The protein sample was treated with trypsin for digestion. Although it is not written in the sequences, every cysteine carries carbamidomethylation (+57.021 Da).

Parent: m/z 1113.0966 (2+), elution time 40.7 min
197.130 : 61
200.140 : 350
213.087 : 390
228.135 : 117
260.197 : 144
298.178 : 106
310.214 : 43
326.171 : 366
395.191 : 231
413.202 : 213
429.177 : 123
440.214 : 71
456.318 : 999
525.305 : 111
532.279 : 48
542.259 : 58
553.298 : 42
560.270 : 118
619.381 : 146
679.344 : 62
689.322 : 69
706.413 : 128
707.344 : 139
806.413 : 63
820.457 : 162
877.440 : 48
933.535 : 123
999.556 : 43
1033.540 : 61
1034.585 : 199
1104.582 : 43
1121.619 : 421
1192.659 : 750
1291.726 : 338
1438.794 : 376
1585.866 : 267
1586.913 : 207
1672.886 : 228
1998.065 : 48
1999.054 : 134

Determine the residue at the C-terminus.
Lysine (K).

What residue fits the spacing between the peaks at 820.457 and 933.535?
That is a gap of 113.078, so it matches leucine or isoleucine (L/I) (residue mass 113.084).

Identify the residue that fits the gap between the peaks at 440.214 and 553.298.
The match is leucine or isoleucine (L/I): gap 113.084, residue mass 113.084.

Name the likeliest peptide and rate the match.
1. NLPDLSFFVASTLNSYPVLK, probability 99%

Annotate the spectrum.
456.318 = y4; 1192.659 = y11; 1121.619 = y10; 213.087 = int(PD); 1438.794 = y13; 326.171 = int(LPD); 200.140 = a2; 1291.726 = y12; 1585.866 = y14; 1672.886 = y15; 413.202 = int(PDLS); 1034.585 = y9; 820.457 = y7; 619.381 = y5; 260.197 = y2; 707.344 = int(PDLSFF); 706.413 = y6; 933.535 = y8; 560.270 = int(PDLSF); 228.135 = b2; 525.305 = a5; 440.214 = b4; 1033.540 = b9; 197.130 = int(PV); 1998.065 = y18; 310.214 = int(PVL); 1104.582 = b10; 553.298 = b5

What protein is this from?
TolC family protein (HK440_00200, A0AAE7DTQ0, Helicobacter pylori), residues 312 to 331; the same sequence is also encoded elsewhere (other genes: 8).

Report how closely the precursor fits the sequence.
Compared with the calculated m/z (1113.0963), the error amounts to +0.3 ppm.

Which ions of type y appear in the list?
y2, y4, y5, y6, y7, y8, y9, y10, y11, y12, y13, y14, y15 and y18.